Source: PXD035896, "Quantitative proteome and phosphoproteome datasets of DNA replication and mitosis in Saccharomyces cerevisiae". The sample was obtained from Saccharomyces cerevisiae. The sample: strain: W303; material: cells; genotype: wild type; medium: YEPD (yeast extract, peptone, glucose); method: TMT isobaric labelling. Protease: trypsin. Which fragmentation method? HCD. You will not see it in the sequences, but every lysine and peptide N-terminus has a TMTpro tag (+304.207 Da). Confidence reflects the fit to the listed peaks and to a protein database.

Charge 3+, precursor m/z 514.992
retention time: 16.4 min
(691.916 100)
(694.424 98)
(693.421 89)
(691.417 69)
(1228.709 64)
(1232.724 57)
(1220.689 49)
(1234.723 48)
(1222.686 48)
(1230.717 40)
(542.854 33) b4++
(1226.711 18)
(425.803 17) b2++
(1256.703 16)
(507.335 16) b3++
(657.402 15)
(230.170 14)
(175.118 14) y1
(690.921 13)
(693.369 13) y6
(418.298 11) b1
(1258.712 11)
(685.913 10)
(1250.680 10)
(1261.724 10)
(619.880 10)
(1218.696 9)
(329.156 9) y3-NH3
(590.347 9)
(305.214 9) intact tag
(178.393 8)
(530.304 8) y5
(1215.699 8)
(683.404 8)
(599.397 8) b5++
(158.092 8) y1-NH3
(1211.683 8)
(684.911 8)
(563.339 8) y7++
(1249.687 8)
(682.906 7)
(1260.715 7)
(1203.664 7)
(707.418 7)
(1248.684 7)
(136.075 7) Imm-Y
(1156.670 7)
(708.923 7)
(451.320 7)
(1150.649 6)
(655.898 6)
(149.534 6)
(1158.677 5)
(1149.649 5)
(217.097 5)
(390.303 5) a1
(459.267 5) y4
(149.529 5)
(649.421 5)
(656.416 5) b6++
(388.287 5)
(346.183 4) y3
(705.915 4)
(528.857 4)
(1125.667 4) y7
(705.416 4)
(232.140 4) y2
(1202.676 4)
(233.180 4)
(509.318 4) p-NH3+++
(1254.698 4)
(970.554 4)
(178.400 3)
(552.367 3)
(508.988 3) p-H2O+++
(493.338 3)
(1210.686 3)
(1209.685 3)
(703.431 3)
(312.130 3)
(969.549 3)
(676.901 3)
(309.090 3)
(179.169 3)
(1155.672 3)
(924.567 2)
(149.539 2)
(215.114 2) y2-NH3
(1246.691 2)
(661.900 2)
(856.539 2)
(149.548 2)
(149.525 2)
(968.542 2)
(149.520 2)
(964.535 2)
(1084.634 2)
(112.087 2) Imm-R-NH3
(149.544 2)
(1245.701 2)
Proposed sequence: LKYALNGR, 0.99
Theoretical neutral mass: 1541.9539 Da; Share of listed intensity explained: 16%; Cleavages seen: 7 of 7; Source protein: Small ribosomal subunit protein eS4B (RPS4B, P0CX36); Neutral mass: 1541.954 Da